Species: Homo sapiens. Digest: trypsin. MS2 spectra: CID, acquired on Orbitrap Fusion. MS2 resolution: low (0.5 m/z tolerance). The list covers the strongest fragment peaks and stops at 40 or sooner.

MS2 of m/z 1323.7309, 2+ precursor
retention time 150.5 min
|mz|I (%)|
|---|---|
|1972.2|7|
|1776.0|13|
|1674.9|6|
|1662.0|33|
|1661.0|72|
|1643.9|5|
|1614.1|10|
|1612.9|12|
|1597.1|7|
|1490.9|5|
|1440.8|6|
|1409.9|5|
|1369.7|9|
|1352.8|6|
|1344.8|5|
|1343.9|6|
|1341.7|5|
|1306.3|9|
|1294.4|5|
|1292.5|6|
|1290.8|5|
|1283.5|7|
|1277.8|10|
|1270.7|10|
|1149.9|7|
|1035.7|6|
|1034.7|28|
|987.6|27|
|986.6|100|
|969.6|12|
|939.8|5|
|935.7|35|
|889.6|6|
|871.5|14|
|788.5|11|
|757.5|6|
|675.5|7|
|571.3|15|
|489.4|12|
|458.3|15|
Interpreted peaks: {"489.4": "y2+ +IK[+229.1629]", "675.5": "y4+ +GE", "788.5": "y5+ +L", "935.7": "y6+ +F", "1034.7": "y7+ +V", "1149.9": "y8+ +D", "1277.8": "y9+ +Q", "1661.0": "y13+", "1776.0": "y14+ +N[+0.9840]", "458.3": "b2+ +[+229.1629]-ID", "571.3": "b3+ +L", "757.5": "b4+ +W", "871.5": "b5+ +N", "986.6": "b6+ +N[+0.9840]", "1270.7": "b9+ +GNL", "1369.7": "b10+ +V", "1612.9": "b12+ +QD", "1972.2": "b15+ +VFL", "1643.9": "y13-NH3+", "969.6": "b6-NH3+", "1352.8": "b10-NH3+", "1341.7": "a10+", "987.6": "b6+ iso1", "1035.7": "y7+ iso1", "1662.0": "y13+ iso1"}
Best candidate: [+229.1629]-IDLWNN[+0.9840]GNLVQDVFLGEIK[+229.1629]
Probability correct: 98%
Also possible: -
PTMs: a TMT 6/10/11-plex tag on the N-terminus, deamidation on N6 and a TMT 6/10/11-plex tag on K19; Formula: C116[13C]8H194N26[15N]2O35; Precursor error: +0.1 ppm; Intensity explained: 84%; Protein: Ras GTPase-activating protein 2 (RASA2, Q15283); Location: 255-273; Neutral mass: 2645.447 Da; Residues the ladder does not order: I1-D2, G7-L9, G16-E17, I18-K19